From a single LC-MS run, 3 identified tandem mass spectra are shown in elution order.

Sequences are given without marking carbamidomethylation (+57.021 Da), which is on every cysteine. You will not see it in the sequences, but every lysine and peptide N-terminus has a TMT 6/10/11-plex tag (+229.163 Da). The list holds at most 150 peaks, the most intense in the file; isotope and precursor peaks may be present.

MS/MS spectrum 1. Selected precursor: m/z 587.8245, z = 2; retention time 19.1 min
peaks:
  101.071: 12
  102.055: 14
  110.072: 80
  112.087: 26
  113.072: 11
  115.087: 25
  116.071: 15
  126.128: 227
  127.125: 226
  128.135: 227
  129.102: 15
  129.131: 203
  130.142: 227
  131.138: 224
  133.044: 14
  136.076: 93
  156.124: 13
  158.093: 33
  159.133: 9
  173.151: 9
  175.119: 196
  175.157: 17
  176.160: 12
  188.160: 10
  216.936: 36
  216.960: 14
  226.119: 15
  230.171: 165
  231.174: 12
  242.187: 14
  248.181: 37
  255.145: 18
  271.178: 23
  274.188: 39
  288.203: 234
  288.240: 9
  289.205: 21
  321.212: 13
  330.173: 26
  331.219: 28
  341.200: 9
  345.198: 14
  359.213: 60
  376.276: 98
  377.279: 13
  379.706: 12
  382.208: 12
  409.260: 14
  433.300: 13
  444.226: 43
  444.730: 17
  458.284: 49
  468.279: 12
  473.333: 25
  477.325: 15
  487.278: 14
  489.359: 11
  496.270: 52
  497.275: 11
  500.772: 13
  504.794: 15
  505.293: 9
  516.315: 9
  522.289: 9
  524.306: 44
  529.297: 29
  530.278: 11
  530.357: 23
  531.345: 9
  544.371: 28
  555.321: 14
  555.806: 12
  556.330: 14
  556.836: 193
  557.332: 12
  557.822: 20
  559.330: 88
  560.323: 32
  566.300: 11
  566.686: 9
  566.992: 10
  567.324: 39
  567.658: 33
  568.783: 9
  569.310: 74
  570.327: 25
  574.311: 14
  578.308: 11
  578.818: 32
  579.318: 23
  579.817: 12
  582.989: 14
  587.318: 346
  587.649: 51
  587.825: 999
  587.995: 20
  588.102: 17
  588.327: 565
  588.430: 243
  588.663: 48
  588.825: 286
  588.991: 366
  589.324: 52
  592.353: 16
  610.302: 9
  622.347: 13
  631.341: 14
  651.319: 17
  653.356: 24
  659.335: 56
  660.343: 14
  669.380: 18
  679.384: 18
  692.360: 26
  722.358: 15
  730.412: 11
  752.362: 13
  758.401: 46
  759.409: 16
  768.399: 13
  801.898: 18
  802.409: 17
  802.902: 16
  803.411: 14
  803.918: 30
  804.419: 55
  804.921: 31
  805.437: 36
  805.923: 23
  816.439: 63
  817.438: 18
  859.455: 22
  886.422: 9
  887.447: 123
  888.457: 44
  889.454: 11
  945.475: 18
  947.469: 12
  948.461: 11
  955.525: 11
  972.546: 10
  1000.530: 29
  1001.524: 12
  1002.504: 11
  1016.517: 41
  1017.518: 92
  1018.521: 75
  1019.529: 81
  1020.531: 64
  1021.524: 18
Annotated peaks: imm. E (102.055), imm. H (110.072), imm. R-NH3 (112.087), reporter ion (126.128), reporter ion (127.125), reporter ion (128.135), reporter ion (129.131), reporter ion (130.142), reporter ion (131.138), imm. Y (136.076), y1-NH3 (158.093), y1 (175.119), cleaved tag (230.171), cleaved tag 13C (231.174), y2-NH3 (271.178), y2 (288.203), y2 13C (289.205), a1 (331.219), b1 (359.213), b4^2+ (379.706), b5^2+ (444.226), b5^2+ 13C (444.730), a2 (468.279), b2 (496.270), b2 13C (497.275), b6^2+ (500.772), y4 (516.315), parent-H2O^2+ (578.818), parent-H2O^2+ 13C (579.318), parent-H2O^2+ 13C2 (579.817), parent^2+ (587.825), parent^2+ 13C (588.327), parent^2+ 13C2 (588.825), parent^2+ 13C3 (589.324), a3 (631.341), b3 (659.335), b3 13C (660.343), y5 (679.384), a4 (730.412), b4 (758.401), b4 13C (759.409), y6 (816.439), y6 13C (817.438), a5 (859.455), b5 (887.447), b5 13C (888.457), b5 13C2 (889.454), b6 (1000.530)
Candidates: {"EHYVELR": "95%"}
Molecular formula: C50[13C]4H84N13[15N]O15
Protein match: Nucleoside diphosphate kinase (Nme3, A6HCY6)
Taxon: Rattus norvegicus
Measured neutral mass: 1173.634 Da

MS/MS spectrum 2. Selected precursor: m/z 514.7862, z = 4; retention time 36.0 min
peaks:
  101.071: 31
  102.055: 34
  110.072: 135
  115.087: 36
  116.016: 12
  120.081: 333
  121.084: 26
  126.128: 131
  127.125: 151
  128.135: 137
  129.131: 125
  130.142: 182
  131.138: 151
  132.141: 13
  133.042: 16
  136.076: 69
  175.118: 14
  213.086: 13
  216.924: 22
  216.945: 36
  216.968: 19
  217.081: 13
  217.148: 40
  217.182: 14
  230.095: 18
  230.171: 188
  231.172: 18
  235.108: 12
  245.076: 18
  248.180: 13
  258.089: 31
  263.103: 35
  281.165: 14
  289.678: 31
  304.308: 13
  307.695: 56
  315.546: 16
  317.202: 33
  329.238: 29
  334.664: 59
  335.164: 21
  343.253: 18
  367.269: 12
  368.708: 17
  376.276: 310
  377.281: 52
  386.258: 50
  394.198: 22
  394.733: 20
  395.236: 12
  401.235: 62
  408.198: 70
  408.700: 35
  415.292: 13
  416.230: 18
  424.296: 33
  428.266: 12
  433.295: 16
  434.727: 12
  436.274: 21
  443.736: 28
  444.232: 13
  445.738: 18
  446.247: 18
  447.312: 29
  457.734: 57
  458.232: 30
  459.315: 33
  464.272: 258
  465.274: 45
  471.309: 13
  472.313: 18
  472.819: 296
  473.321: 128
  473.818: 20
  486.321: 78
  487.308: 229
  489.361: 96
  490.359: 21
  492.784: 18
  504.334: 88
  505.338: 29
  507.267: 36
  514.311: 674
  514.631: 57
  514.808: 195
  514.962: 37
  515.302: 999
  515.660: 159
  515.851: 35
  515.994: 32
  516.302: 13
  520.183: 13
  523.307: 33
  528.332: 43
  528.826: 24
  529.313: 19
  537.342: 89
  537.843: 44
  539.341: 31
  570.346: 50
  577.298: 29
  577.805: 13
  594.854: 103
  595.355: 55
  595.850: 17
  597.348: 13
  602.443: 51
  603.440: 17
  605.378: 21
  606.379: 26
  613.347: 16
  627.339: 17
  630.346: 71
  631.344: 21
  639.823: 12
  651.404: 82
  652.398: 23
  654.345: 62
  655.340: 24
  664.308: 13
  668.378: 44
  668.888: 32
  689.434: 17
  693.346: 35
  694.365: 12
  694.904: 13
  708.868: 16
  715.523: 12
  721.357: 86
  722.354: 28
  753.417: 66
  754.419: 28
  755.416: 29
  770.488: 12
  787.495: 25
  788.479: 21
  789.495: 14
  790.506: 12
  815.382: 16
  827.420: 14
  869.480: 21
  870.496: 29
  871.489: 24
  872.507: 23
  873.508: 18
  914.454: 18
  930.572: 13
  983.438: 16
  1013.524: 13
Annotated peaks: imm. E (102.055), imm. F (120.081), imm. F 13C (121.084), reporter ion (126.128), reporter ion (127.125), reporter ion (128.135), reporter ion (129.131), reporter ion (130.142), reporter ion (131.138), reporter ion 13C (132.141), imm. C(cam) (133.042), cleaved tag (230.171), cleaved tag 13C (231.172), y4^3+ (315.546), b1 (317.202), y2^2+ (367.269), y1 (376.276), y1 13C (377.281), y3^2+ (424.296), a2 (436.274), b2 (464.272), b2 13C (465.274), y4^2+ (472.819), y4^2+ 13C (473.321), PCFD internal (520.183), y5-H2O^2+ (528.332), y5-NH3^2+ (528.826), y5^2+ (537.342), y5^2+ 13C (537.843), y6^2+ (594.854), y6^2+ 13C (595.355), y7^2+ (668.378), y2-H2O (715.523), b4 (721.357), b4 13C (722.354), b6 (983.438)
Candidates: {"SFPCFDEPNKK": "99%"}
Molecular formula: C85[13C]12H149N18[15N]3O25S
Measured neutral mass: 2055.116 Da

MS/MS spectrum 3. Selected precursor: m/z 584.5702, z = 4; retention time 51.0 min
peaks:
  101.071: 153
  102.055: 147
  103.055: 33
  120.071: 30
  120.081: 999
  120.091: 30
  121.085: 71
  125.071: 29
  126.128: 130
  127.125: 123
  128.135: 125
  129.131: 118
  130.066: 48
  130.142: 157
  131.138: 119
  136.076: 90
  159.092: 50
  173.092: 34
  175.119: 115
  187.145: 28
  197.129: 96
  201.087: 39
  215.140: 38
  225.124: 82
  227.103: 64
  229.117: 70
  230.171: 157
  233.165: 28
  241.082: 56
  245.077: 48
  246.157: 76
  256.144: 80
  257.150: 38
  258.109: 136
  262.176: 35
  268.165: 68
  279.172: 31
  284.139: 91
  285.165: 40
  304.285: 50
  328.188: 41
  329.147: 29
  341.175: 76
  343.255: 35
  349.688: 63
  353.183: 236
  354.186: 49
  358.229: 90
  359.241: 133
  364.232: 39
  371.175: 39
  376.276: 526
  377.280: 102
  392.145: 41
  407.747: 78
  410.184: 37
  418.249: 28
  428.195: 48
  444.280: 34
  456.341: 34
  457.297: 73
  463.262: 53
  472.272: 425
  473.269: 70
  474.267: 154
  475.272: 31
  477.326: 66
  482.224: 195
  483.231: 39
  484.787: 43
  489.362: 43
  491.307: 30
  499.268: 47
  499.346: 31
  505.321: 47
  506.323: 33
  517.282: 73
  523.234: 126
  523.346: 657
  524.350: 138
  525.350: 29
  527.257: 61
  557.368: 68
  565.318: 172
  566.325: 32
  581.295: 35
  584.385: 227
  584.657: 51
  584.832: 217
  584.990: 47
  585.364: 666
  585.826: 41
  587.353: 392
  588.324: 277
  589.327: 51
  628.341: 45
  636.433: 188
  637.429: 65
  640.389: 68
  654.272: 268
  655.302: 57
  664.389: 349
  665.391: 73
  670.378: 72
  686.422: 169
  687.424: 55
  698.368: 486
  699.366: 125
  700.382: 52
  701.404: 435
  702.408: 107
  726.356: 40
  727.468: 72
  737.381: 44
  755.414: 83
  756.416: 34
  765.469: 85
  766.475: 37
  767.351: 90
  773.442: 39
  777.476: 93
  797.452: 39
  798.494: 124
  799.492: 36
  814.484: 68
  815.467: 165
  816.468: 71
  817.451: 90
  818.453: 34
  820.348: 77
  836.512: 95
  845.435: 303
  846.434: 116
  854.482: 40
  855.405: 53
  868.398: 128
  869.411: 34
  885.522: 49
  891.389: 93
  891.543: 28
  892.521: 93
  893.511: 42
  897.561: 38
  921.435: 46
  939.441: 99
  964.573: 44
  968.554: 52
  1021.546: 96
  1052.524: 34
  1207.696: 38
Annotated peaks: imm. Q (101.071), imm. E (102.055), imm. F (120.081), imm. F 13C (121.085), reporter ion (126.128), reporter ion (127.125), reporter ion (128.135), reporter ion (129.131), reporter ion (130.142), reporter ion (131.138), imm. W (159.092), cleaved tag (230.171), y2^2+ (262.176), QAE internal (329.147), b1 (358.229), PWS internal (371.175), y1 (376.276), y1 13C (377.280), PWSG internal (428.195), a2 (444.280), b2 (472.272), y6-NH3^2+ (474.267), y2 (523.346), y2 13C (524.350), y2 13C2 (525.350), y3 (636.433), a4 (670.378), b4 (698.368), b4 13C (699.366), y4 (765.469), y4 13C (766.475), y5 (836.512), b5 (845.435), b5 13C (846.434), y6 (964.573), y9 (1207.696)
Candidates: {"QNPEFPWSGVQAEIFK": "99%"}
Molecular formula: C104[13C]8H165N23[15N]2O29
Protein match: Tubulin tyrosine ligase like 12 (Ttll12, D4A1Q9)
Taxon: Rattus norvegicus
Measured neutral mass: 2334.252 Da

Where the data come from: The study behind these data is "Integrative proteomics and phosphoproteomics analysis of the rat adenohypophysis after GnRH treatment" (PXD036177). The material is from Rattus norvegicus. Sample details: material: adenohypophysis; multiplexed conditions: negative control and GnRH (gonadorelin) treated. The proteins had been digested by trypsin. The mass spectrometer used was Q Exactive HF, with HCD as the fragmentation method.